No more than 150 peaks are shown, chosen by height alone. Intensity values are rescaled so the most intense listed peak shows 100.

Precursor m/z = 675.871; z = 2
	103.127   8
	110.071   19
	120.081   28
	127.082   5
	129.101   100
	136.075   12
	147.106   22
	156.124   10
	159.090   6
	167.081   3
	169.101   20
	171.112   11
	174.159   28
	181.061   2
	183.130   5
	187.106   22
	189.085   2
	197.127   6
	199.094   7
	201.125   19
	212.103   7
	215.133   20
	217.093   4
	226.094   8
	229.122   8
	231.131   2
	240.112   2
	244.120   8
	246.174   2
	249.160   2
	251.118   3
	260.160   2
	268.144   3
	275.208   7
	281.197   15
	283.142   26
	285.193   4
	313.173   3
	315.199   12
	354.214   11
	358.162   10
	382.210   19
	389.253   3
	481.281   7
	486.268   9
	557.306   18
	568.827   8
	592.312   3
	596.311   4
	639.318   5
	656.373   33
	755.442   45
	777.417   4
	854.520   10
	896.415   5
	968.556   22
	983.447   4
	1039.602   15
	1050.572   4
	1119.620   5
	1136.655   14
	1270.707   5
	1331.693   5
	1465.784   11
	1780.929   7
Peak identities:
y3 +PAK	315.199
y5 +GN	486.268
y6 +A	557.306
y7 +V	656.373
y8 +V	755.442
y9 +V	854.520
y10 +N	968.556
y11 +A	1039.602
y12 +P	1136.655
y12(2+)	568.827
b6	596.311
y2-NH3	201.125
y12-NH3	1119.620
b8-NH3	777.417
a2	187.106
internal PAN	283.142
internal VPAN	382.210
internal PANVV	481.281
Assignment: DVPANVVVAGNPAK
Assignment confidence: 99%
Mods: none | Calculated monoisotopic mass: 1349.7303 Da | Share of listed intensity explained: 38% | Cleavages seen: 9 of 13 | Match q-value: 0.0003 | Observed mass: 1349.727 Da | Residues whose order the peaks leave open: D1-V2, G10-N11, P12-K14

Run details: The proteins were cleaved with trypsin.